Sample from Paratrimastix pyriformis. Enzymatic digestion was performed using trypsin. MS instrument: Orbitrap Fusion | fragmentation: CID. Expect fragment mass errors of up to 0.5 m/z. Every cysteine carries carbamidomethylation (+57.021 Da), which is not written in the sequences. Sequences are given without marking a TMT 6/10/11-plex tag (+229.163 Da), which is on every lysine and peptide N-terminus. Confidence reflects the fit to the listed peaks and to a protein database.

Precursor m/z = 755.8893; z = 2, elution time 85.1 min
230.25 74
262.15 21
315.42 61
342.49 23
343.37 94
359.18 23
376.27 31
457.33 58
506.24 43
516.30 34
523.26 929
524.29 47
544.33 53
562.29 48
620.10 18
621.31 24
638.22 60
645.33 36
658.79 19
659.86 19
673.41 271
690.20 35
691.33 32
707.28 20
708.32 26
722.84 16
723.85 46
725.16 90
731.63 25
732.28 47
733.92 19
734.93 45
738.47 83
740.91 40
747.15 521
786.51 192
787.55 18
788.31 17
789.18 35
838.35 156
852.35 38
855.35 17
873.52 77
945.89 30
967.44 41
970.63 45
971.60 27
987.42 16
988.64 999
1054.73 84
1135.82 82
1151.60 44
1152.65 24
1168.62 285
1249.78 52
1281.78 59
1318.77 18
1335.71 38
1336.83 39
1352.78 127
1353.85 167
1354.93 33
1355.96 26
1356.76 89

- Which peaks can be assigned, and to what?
  y2 262.15; a1 315.42; b1 343.37; y3-NH3 359.18; y3 376.27; b2 457.33; y4-NH3 506.24; a3 516.30; y4 523.26; y4 M+1 524.29; b3 544.33; y5-NH3 621.31; y5 638.22; a4 645.33; b4 673.41; y6-NH3 708.32; y6 725.16; parent-H2O 2+ 747.15; b5 786.51; b5 M+1 787.55; y7 838.35; b6 873.52; y8 967.44; b7-H2O 970.63; b7 988.64; y9 1054.73; b8 1135.82; y10-NH3 1151.60; y10-NH3 M+1 1152.65; y10 1168.62; b9 1249.78; b10-H2O 1318.77; b10 1336.83

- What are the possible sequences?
  INSEISDFNSR
ID confidence: 99%

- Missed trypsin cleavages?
  Zero missed sites.

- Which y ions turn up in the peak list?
  y2, y3, y4, y5, y6, y7, y8, y9 and y10.

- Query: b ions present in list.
  b1, b2, b3, b4, b5, b6, b7, b8, b9 and b10.

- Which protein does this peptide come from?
  Uncharacterized protein (PAPYR_757, A0ABQ8UYV0), residues 303 to 313.